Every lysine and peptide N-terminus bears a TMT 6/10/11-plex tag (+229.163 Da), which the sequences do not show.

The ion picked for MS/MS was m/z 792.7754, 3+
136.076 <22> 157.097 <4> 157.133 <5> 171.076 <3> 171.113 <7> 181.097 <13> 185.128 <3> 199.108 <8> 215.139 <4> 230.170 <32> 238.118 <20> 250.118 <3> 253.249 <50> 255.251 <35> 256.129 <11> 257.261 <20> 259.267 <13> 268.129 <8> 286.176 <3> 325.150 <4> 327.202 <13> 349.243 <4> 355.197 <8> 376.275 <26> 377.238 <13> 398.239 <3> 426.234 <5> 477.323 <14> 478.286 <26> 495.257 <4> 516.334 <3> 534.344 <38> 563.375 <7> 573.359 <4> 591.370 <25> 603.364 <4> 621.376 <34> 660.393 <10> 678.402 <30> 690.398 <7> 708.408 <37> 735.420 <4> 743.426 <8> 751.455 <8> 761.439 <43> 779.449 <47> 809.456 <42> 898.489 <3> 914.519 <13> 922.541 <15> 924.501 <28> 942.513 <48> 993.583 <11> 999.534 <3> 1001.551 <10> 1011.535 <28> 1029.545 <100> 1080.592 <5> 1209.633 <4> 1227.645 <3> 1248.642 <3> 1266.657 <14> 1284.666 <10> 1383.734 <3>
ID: FTISTYSPTGVAITSSGTK
Reliability: 99%
Other contenders: none
Mods: only the fixed ones
Molecular formula: C101[13C]8H176N22[15N]2O34
Theoretical neutral mass: 2375.2990 Da
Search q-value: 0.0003
Marked peaks: 376.275 = y1 +K, 477.323 = y2 +T, 534.344 = y3 +G, 621.376 = y4 +S, 708.408 = y5 +S, 809.456 = y6 +T, 922.541 = y7 +I, 993.583 = y8 +A, 377.238 = b1 +F, 478.286 = b2 +T, 591.370 = b3 +I, 678.402 = b4 +S, 779.449 = b5 +T, 942.513 = b6 +Y, 1029.545 = b7 +S, 1227.645 = b9 +PT, 1284.666 = b10 +G, 1383.734 = b11 +V, 516.334 = y3-H2O, 603.364 = y4-H2O, 690.398 = y5-H2O, 573.359 = b3-H2O, 660.393 = b4-H2O, 761.439 = b5-H2O, 924.501 = b6-H2O, 1011.535 = b7-H2O, 1209.633 = b9-H2O, 1266.657 = b10-H2O, 349.243 = a1, 563.375 = a3, 751.455 = a5, 914.519 = a6, 1001.551 = a7, 157.097 = GV internal, 157.133 = AI-CO internal, 171.113 = VA internal, 181.097 = PT-H2O internal, 185.128 = AI internal, 199.108 = PT internal, 215.139 = TI internal, 238.118 = PTG-H2O internal, 256.129 = PTG internal, 286.176 = AIT internal, 355.197 = PTGV internal, 426.234 = PTGVA internal, 136.076 = immonium Y, 230.170 = cleaved tag

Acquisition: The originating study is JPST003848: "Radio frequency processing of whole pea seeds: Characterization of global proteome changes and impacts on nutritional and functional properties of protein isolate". Sample source (organism): Lathyrus oleraceus subsp. oleraceus. Sample conditions: material: seed protein isolate. Digestion: trypsin. The peptides were measured on Q Exactive.